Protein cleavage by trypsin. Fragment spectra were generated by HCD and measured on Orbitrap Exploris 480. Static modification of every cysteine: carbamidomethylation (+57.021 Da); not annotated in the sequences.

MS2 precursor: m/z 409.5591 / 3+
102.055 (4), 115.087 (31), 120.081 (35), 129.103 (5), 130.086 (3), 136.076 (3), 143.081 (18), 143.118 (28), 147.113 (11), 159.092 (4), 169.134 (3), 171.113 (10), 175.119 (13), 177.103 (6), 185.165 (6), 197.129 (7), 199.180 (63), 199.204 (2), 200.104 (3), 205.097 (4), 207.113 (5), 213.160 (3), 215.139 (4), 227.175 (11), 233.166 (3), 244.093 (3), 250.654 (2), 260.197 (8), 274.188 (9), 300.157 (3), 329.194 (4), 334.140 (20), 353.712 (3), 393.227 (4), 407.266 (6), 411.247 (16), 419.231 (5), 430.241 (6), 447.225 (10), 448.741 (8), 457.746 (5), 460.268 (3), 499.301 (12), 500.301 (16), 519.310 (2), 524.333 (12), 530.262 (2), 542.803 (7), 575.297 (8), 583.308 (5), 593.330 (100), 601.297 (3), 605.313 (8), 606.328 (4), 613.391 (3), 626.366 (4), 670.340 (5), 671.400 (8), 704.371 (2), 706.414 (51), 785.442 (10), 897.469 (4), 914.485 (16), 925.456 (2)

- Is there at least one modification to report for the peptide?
  No, there is none to report.

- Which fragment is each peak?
  m/z 120.081: imm(F)
m/z 115.087: a2
m/z 143.081: b2
m/z 411.247: y3
m/z 914.485: y7
m/z 175.119: y1
m/z 524.333: y4
m/z 785.442: y6
m/z 274.188: y2
m/z 448.741: y7-H2O++
m/z 671.400: y5
m/z 542.803: y9++
m/z 457.746: y7++
m/z 102.055: imm(E)
m/z 393.227: y6++
m/z 200.104: b3
m/z 300.157: int. GIE

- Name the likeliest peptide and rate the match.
  AAGIENFIHVR (0.99)

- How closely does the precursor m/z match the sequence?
  The mass error is -1.0 ppm, as the calculated m/z is 409.5595.

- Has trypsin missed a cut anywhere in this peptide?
  No, none.

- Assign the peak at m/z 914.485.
  For m/z 914.485, the assignment is y7: the last 7 residues (ENFIHVR), charge 1+.

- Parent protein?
  Methylmalonyl-CoA mutase small subunit (BT_2091, Q8A5Z5, Bacteroides thetaiotaomicron), residues 607 to 617 (not unique: other genes encoding it, 3).